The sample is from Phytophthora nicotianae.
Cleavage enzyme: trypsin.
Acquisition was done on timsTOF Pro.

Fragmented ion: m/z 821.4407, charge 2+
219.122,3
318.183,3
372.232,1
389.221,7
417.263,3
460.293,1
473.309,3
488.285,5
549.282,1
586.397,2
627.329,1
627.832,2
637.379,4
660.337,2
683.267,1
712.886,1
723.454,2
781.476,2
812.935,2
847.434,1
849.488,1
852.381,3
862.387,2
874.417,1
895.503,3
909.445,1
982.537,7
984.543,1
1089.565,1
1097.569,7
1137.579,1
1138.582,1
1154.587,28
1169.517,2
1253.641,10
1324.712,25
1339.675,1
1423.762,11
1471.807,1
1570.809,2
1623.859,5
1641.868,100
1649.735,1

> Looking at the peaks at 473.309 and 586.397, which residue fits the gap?
That is a gap of 113.088, so it matches leucine or isoleucine (L/I) (residue mass 113.084).

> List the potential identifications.
* AFVAVGDSN(+0.98)GHIGLGVK, 0.98

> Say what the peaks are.
473.309	y5
586.397	y6
723.454	y7
895.503	y9
982.537	y10
1097.569	y11
549.282	y11++
1154.587	y12
1253.641	y13
627.329	y13++
1324.712	y14
1423.762	y15
1570.809	y16
318.183	b3
389.221	b4
488.285	b5
660.337	b7
862.387	b9
1339.675	b14
460.293	a5
812.935	precursor-NH3++
1641.868	precursor